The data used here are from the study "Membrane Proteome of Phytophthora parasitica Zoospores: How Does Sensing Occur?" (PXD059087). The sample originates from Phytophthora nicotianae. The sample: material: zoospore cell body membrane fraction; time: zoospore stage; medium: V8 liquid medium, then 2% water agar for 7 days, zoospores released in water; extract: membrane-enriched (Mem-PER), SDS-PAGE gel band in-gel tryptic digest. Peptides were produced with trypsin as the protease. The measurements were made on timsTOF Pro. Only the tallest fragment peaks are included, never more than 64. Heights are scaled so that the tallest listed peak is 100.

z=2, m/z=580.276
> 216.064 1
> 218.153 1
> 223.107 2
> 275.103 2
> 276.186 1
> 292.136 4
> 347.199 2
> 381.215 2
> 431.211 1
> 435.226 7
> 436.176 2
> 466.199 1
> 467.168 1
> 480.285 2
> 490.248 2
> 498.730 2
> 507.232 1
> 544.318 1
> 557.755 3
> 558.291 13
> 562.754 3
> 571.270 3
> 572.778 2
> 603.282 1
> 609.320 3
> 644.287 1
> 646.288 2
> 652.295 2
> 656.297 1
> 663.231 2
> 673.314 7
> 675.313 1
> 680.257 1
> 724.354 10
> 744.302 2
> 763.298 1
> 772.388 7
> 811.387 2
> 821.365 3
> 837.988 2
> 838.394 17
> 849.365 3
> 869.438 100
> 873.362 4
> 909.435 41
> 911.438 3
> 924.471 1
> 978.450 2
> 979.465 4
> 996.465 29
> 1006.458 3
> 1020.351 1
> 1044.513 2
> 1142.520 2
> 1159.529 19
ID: YSANDEVYAK - 90%
Modifications: none; Molecular formula: C51H74N12O19; Share of listed intensity explained: 42%; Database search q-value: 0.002; Observed mass: 1158.537 Da; Order not shown by the fragments: A9-K10
Interpreted peaks: 909.44 [y8], 996.47 [y9], 1159.53 [prec], 838.39 [y7], 724.35 [y6], 571.27 [prec-H2O^2+], 821.37 [y7-NH3], 609.32 [y5], 381.22 [y3], 436.18 [b4], 978.45 [y9-H2O], 223.11 [a2], 663.23 [b6-NH3], 498.73 [y9^2+], 480.29 [y4], 680.26 [b6], 218.15 [y2]